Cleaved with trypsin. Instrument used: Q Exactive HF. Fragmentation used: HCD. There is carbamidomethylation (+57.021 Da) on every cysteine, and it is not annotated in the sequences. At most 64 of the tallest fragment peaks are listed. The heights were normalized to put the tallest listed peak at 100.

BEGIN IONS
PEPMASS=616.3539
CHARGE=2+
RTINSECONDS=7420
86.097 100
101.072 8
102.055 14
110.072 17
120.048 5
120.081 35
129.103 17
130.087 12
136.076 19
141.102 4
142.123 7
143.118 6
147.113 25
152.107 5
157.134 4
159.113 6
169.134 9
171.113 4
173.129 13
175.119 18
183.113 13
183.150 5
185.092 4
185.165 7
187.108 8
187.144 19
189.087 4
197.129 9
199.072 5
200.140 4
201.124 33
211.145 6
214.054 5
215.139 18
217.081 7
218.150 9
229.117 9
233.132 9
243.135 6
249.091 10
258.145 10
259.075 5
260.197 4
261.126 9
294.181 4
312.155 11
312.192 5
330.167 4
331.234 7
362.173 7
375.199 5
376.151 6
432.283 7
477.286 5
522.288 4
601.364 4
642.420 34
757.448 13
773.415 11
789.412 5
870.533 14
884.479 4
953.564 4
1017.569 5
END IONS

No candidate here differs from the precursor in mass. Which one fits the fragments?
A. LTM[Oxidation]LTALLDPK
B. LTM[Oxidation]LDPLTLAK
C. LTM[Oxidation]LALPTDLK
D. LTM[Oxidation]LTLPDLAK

Candidate B: LTM[Oxidation]LDPLTLAK.

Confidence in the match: firm
Peaks accounted for: {"147.11": "y1", "218.15": "y2", "331.23": "y3", "432.28": "y4", "642.42": "y6", "757.45": "y7", "870.53": "y8", "1017.57": "y9", "215.14": "b2", "362.17": "b3", "129.10": "y1-H2O", "130.09": "y1-NH3", "200.14": "y2-H2O", "201.12": "y2-NH3", "953.56": "y9-CH4SO", "197.13": "b2-H2O", "187.14": "a2", "183.15": "internal-PL-CO", "211.15": "internal-PL", "229.12": "internal-LD", "233.13": "internal-M[Oxidation]L-CO", "249.09": "internal-TM[Oxidation]", "261.13": "internal-M[Oxidation]L", "294.18": "internal-PLT-H2O", "312.19": "internal-PLT", "86.10": "imm. L/I"}